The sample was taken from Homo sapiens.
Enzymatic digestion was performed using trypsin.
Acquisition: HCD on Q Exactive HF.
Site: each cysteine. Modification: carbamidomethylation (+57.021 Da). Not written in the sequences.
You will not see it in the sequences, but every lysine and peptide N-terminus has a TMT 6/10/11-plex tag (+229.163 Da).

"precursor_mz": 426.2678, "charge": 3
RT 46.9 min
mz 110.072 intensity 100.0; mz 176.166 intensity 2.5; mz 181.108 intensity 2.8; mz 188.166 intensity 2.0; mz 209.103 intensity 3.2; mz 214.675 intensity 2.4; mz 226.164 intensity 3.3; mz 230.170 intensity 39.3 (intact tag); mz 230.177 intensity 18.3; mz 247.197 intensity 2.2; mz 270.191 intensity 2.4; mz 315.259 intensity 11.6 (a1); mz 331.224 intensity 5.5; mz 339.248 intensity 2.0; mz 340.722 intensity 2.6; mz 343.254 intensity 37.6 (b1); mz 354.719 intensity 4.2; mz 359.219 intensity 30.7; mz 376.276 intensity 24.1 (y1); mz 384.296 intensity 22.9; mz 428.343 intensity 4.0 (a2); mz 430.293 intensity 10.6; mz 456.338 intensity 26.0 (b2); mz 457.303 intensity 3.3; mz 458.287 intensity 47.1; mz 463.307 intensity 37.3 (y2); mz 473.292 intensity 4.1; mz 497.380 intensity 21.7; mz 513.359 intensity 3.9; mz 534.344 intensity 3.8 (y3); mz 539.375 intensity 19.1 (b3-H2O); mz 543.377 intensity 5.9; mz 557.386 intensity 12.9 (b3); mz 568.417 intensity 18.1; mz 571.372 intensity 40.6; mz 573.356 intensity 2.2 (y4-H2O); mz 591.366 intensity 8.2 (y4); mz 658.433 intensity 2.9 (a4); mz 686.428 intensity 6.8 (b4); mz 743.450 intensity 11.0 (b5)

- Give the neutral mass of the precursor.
  Mass (neutral) 1275.782 Da, computed as (m/z − 1.00728) × 3.

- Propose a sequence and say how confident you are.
  LITEGASK (99%)